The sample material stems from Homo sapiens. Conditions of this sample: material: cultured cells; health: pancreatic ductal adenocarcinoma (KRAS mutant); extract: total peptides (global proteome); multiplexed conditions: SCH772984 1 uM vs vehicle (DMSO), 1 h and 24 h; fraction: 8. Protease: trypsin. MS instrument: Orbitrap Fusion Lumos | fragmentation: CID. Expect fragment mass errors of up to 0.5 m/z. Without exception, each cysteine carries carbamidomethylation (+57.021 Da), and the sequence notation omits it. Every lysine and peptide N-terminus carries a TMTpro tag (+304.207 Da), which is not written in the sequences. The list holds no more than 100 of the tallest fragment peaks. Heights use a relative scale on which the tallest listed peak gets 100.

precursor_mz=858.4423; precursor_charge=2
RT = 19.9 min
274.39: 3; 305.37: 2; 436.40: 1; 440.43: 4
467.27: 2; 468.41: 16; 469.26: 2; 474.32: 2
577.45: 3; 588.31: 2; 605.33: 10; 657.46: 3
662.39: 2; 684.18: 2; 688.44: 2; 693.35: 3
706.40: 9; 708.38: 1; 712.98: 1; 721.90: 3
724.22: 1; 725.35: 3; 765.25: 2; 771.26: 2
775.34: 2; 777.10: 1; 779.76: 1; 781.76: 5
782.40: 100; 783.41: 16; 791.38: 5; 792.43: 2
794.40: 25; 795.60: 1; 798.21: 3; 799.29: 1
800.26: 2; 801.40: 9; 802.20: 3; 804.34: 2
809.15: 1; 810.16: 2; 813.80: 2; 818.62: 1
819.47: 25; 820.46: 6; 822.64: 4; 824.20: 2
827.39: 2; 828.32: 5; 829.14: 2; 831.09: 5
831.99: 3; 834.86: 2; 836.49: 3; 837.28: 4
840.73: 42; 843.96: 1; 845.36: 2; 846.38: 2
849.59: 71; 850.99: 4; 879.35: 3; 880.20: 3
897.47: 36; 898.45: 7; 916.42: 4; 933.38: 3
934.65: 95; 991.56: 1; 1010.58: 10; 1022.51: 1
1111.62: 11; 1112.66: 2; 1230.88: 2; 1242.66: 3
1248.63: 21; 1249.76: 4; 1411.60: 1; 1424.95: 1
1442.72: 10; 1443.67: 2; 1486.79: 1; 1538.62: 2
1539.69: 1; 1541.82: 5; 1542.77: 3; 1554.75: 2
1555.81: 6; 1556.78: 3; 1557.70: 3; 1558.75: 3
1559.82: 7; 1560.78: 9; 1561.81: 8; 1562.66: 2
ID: YHTIN[+0.9840]GHNAEVR 98%
Molecular formula: C68[13C]7H115N21[15N]2O23 | Calculated monoisotopic mass: 1714.8712 Da | From protein: Heterogeneous nuclear ribonucleoproteins A2/B1 (HNRNPA2B1, P22626) | Precursor neutral mass: 1714.870 Da | Stretches of unproven order: A9-E10
Marked peaks: b(1) = 468.41 | b(1) 13C = 469.26 | y(4) = 474.32 | a(2) = 577.45 | y(5) = 588.31 | b(2) = 605.33 | b(3)-H2O = 688.44 | b(3) = 706.40 | y(6) = 725.35 | y(7) = 782.40 | y(7) 13C = 783.41 | b(4)-H2O = 801.40 | b(4)-H2O 13C = 802.20 | b(4) = 819.47 | b(4) 13C = 820.46 | precursor-H2O++ = 849.59 | y(8)-H2O = 879.35 | y(8) = 897.47 | y(8) 13C = 898.45 | b(5) = 934.65 | b(6) = 991.56 | y(9) = 1010.58 | y(10) = 1111.62 | y(10) 13C = 1112.66 | b(8) = 1242.66 | y(11) = 1248.63 | y(11) 13C = 1249.76 | b(10) = 1442.72 | b(10) 13C = 1443.67 | b(11) = 1541.82 | b(11) 13C = 1542.77